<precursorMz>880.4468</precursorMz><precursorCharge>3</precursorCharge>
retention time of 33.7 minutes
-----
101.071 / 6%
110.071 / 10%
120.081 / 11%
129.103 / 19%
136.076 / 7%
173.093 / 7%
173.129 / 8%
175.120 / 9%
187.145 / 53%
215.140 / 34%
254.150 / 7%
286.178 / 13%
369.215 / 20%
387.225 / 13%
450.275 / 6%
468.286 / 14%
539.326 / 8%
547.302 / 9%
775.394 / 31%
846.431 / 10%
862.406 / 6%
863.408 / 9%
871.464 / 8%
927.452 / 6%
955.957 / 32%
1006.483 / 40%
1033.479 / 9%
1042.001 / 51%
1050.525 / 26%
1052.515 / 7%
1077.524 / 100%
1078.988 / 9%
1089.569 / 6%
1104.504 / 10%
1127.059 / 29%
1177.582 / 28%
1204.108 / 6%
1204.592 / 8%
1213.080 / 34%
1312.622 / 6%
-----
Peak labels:
175.120 y1
547.302 y5
775.394 y7
846.431 y8
1050.525 y10
863.408 y15^2
927.452 y16^2
955.957 y17^2
1006.483 y18^2
1042.001 y19^2
1077.524 y20^2
1127.059 y21^2
1177.582 y22^2
1213.080 y23^2
215.140 b2
286.178 b3
387.225 b4
1204.108 y23-H2O^2
1204.592 y23-NH3^2
369.215 b4-H2O
468.286 b5-H2O
539.326 b6-H2O
187.145 a2
173.093 AT internal
101.071 Imm-Q
120.081 Imm-F
Best hit: TLATVAATGQERFQDGFAPMPAGFR
How sure: firm
Calculated monoisotopic mass: 2638.2962 Da | Precursor mass error: +8.5 ppm | Intensity explained: 84% | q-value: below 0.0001 | Protein: Acetylornithine aminotransferase (argD, Q729K3) | Residues: 144-168 | Protein's organism: Nitratidesulfovibrio vulgaris | Measured neutral mass: 2638.319 Da | Order taken from the database: T1-L2, E11-D15, G16-F17, P19-M20, P21-F24

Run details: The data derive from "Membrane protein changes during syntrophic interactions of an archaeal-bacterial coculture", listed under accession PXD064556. Species listed for the study: Nitratidesulfovibrio vulgaris str. Hildenborough and Methanococcus maripaludis S2. The peptides come from proteins digested with trypsin. Instrument used: Orbitrap Exploris 480. Fragmentation used: HCD.